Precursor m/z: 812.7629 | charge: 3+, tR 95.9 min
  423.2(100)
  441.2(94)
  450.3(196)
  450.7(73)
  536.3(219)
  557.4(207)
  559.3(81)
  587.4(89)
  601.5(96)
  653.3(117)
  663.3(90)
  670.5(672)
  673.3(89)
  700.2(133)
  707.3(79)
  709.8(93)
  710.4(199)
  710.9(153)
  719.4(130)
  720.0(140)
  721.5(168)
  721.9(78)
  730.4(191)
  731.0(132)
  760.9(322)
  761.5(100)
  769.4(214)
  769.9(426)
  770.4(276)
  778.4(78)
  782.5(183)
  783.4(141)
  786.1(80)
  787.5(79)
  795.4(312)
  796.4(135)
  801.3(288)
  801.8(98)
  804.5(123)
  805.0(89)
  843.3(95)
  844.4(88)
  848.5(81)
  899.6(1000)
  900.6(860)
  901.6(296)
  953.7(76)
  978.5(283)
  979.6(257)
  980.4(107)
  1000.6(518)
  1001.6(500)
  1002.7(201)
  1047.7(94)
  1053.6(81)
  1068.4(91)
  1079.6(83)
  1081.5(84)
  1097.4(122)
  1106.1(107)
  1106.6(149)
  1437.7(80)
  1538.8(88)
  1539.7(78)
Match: LLVDKYDMPM[+15.9949]TLTPSQSIVLR (55%) or LLVDKYDM[+15.9949]PMTLTPSQSIVLR (30%)
The site of the modification is ambiguous.
Peak identities under the best match:
  423.2(100) b4-H2O
  441.2(94) b4
  450.3(196) y8²⁺
  450.7(73) n/a
  536.3(219) n/a
  557.4(207) y10²⁺
  559.3(81) n/a
  587.4(89) y5
  601.5(96) n/a
  653.3(117) n/a
  663.3(90) n/a
  670.5(672) n/a
  673.3(89) n/a
  700.2(133) n/a
  707.3(79) n/a
  709.8(93) n/a
  710.4(199) n/a
  710.9(153) n/a
  719.4(130) n/a
  720.0(140) n/a
  721.5(168) n/a
  721.9(78) n/a
  730.4(191) y13²⁺
  731.0(132) n/a
  760.9(322) n/a
  761.5(100) n/a
  769.4(214) n/a
  769.9(426) n/a
  770.4(276) n/a
  778.4(78) n/a
  782.5(183) n/a
  783.4(141) n/a
  786.1(80) n/a
  787.5(79) n/a
  795.4(312) y14²⁺
  796.4(135) n/a
  801.3(288) n/a
  801.8(98) n/a
  804.5(123) n/a
  805.0(89) n/a
  843.3(95) n/a
  844.4(88) n/a
  848.5(81) n/a
  899.6(1000) y8
  900.6(860) n/a
  901.6(296) n/a
  953.7(76) n/a
  978.5(283) b8
  979.6(257) n/a
  980.4(107) n/a
  1000.6(518) y9
  1001.6(500) n/a
  1002.7(201) n/a
  1047.7(94) n/a
  1053.6(81) n/a
  1068.4(91) n/a
  1079.6(83) n/a
  1081.5(84) n/a
  1097.4(122) n/a
  1106.1(107) y19²⁺
  1106.6(149) n/a
  1437.7(80) n/a
  1538.8(88) n/a
  1539.7(78) n/a

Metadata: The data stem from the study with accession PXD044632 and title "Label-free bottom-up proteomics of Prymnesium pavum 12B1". The sample derives from Prymnesium parvum. The sample: strain: 12B1; material: lyophilized cell pellet; extract: tryptic peptides (urea/SDS lysate). For digestion, trypsin was used. Tandem mass spectra were obtained on Orbitrap Fusion by means of CID fragmentation. Fragment m/z values are accurate only to about 0.5.